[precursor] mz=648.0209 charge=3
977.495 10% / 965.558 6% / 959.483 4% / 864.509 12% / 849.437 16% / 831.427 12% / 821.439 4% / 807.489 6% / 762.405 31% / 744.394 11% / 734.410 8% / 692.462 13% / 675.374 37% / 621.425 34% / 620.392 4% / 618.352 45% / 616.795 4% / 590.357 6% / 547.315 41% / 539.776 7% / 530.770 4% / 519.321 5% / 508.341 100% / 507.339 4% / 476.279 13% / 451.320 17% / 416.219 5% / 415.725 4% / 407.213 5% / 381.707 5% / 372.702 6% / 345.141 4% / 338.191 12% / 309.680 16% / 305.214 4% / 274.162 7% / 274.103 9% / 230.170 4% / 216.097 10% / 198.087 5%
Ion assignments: y1+ at 451.32, y2+ at 508.34, y3+ at 621.43, y4+ at 692.46, y5+ at 807.49, y6+ at 864.51, y7+ at 965.56, b2+ at 476.28, b3+ at 547.32, b4+ at 618.35, b5+ at 675.37, b6+ at 762.41, b7+ at 849.44, b8+ at 977.50, b6-H2O+ at 744.39, b7-H2O+ at 831.43, b8-H2O+ at 959.48, a3+ at 519.32, a4+ at 590.36, a6+ at 734.41, a7+ at 821.44, internal-SQ-H2O at 198.09, internal-SQ at 216.10, internal-TGD at 274.10, internal-TGDA at 345.14, intact tag at 305.21
Assignment: [TMTpro]-GNAAGSSQTGDALGK[TMTpro]
Match confidence: firm, 99%
PTMs: a TMTpro tag on the N-terminus and a TMTpro tag on K15 | Precursor error: -0.2 ppm | Intensity explained: 84% | Bonds covered: 13 of 14 | From protein: Transcription factor 12 (TCF12, Q99081) | Protein's organism: Homo sapiens | Precursor neutral mass: 1941.041 Da | Order not fixed by the main ion series: G1-N2

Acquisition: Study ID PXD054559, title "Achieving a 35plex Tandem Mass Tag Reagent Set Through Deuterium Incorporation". Organism of origin: Homo sapiens. Protein digestion was performed with trypsin. For these spectra the fragmentation method was HCD.